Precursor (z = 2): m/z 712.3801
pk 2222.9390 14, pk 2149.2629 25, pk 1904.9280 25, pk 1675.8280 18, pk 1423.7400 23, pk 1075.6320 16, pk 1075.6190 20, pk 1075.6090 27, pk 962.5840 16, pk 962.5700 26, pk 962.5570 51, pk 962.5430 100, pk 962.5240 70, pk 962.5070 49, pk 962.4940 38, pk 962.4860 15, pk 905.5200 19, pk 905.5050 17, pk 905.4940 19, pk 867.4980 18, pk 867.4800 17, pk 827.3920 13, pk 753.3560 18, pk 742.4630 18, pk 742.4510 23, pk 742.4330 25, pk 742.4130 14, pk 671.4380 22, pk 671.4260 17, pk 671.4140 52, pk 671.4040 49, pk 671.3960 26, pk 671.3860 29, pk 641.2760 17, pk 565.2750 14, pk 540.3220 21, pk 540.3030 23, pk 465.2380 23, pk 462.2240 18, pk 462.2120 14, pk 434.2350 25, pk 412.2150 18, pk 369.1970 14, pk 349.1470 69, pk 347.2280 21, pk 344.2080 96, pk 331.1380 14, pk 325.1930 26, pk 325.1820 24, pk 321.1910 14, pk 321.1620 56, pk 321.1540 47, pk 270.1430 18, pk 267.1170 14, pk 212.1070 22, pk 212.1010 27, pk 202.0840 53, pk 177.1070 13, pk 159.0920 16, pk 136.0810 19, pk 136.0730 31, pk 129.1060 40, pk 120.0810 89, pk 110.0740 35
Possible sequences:
1. SGGFIGYAPNLSKL [very high]
Formula: C66H102N16O19
Precursor mass error: -3.6 ppm
Intensity explained: 34%
Source protein: Procollagen-lysine,2-oxoglutarate 5-dioxygenase 1 (PLOD1, Q02809)
Location: 154-167
Neutral mass: 1422.746 Da
Residues the ladder does not order: S1-G3, P9-L11, S12-L14
Annotation:
347.23  y3 +SKL
671.40  y6 +PNL
742.45  y7 +A
905.51  y8 +Y
962.52  y9 +G
1075.62  y10 +I
202.08  b3 +SGG
349.15  b4 +F
462.22  b5 +I
753.36  b8 +GYA
331.14  b4-H2O
321.15  a4
434.24  a5
1423.74  precursor
325.18  int PNL
412.22  int PNLS
120.08  Imm-F
136.07  Imm-Y

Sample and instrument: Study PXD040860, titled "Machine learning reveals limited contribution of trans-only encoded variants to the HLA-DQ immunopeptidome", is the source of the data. Organism of origin: Homo sapiens. Sample details: run type: fraction series; strain: IHW09072; material: HLA-homozygous B lymphoblastoid cells; medium: RPMI with 15% fetal bovine serum and sodium pyruvate; extract: HLA-DQ-bound peptides (SPVL3 antibody affinity eluate); fraction: RP-HPLC fraction 24. No enzymatic digestion preceded the measurement of these peptides. Note that the instrument was TripleTOF 5600.